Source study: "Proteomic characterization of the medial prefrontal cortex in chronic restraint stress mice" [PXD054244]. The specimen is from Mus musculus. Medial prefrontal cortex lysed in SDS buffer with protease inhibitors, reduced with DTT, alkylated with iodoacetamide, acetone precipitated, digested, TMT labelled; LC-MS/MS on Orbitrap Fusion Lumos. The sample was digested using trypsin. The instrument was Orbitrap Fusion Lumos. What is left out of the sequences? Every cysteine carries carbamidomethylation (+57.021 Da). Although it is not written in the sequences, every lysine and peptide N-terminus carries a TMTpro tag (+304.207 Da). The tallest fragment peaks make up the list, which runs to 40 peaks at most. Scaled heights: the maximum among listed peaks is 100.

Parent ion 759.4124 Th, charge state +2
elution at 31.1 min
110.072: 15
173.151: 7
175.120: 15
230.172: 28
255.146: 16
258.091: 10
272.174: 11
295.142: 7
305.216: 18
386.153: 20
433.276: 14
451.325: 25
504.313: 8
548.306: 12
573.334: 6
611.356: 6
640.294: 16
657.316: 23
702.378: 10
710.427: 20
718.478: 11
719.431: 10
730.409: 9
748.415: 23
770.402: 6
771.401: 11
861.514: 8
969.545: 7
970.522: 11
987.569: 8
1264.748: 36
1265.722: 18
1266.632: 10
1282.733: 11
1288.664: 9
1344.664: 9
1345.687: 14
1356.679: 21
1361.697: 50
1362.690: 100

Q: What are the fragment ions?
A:
- y1 +R, 175.12
- y2 +P, 272.17
- y5 +PCQ, 657.32
- y6 +I, 770.40
- y8 +IS, 970.52
- b3 +GGE, 548.31
- b5 +IS, 748.42
- b6 +I, 861.51
- y2-NH3, 255.15
- y5-NH3, 640.29
- b5-H2O, 730.41
- int. PCQ, 386.15
- cleaved tag, 305.22

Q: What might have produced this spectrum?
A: {"GGEISIPCQPR": "secure"}

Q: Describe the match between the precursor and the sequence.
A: The m/z should be 759.4069 in theory, so the error is +7.2 ppm.